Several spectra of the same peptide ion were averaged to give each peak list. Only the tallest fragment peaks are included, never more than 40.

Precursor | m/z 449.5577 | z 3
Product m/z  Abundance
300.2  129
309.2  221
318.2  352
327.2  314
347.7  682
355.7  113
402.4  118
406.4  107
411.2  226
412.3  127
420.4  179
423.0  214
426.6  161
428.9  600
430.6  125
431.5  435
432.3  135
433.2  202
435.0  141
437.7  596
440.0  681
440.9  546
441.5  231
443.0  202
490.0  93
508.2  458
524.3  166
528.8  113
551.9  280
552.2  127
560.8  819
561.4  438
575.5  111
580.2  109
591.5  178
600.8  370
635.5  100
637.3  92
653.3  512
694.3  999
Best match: IHATTEGEDFVK (firm)
Modifications: none | Elemental formula: C59H91N15O21 | Explained intensity: 33% | Cleavages seen: 5 of 11 | From protein: Uncharacterized J domain-containing protein C17A3.05c (pi041, O13633) | Organism: Schizosaccharomyces pombe
Fragment matches: 327.2: b6 2+, 347.7: y6 2+, 355.7: b7 2+, 420.4: b8 2+, 508.2: y4, 524.3: b5, 600.8: b11 2+, 637.3: y5, 653.3: b6, 694.3: y6

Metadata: The sample analysed here came from Schizosaccharomyces pombe. Fragmentation type: CID. Low-resolution MS/MS; allow 0.5 m/z on fragment masses.